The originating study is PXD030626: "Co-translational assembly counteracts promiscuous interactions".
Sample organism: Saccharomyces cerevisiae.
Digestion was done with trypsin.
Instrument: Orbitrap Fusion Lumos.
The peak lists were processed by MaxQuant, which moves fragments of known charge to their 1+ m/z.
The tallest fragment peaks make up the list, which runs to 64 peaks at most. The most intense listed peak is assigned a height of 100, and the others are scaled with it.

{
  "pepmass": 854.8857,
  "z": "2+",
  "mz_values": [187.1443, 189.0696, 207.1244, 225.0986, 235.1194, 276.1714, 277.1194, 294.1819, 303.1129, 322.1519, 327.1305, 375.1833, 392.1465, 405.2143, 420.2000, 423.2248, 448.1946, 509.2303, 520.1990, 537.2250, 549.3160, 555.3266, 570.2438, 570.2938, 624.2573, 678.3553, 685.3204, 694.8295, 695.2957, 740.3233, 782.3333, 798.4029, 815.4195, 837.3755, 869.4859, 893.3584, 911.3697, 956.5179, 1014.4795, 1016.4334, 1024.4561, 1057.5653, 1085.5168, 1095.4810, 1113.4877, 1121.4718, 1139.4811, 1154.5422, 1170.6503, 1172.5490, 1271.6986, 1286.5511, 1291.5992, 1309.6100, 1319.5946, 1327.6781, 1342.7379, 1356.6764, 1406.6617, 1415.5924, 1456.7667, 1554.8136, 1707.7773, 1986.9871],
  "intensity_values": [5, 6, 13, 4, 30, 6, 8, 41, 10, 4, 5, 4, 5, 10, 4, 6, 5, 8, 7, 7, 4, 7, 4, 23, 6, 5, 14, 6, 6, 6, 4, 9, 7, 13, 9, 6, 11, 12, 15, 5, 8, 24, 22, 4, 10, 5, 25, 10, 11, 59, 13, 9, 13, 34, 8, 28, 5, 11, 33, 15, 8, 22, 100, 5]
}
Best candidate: GMNPHSASEIDFEFK - very high, 99%
PTMs: none | Elemental formula: C75H109N19O25S | Error: +0.3 ppm | Source protein: Acetyl-CoA carboxylase (ACC1, Q00955) | Neutral mass: 1707.757 Da | Stretches of unproven order: G1-M2, F14-K15
Identified fragments:
y10: 1172.5490
y2: 294.1819
y11: 1309.6100
y12: 1406.6617
PH internal: 235.1194
b11: 1139.4811
y4: 570.2938
y9: 1085.5168
y8: 1014.4795
b13: 1415.5924
y5: 685.3204
PH-CO internal: 207.1244
y11-H2O: 1291.5992
b9: 911.3697
b3: 303.1129
y3-H2O: 405.2143
y10-H2O: 1154.5422
y6: 798.4029
b12: 1286.5511
b10: 1024.4561
FE internal: 277.1194
a5: 509.2303
b5: 537.2250
b5-NH3: 520.1990
b6: 624.2573
y2-H2O: 276.1714
b2: 189.0696
y3: 423.2248
b9-H2O: 893.3584
y12-H2O 2+: 694.8295
b7: 695.2957
b11-H2O: 1121.4718
DFE internal: 392.1465
HS internal: 225.0986
b8: 782.3333
PHS internal: 322.1519
b11 2+: 570.2438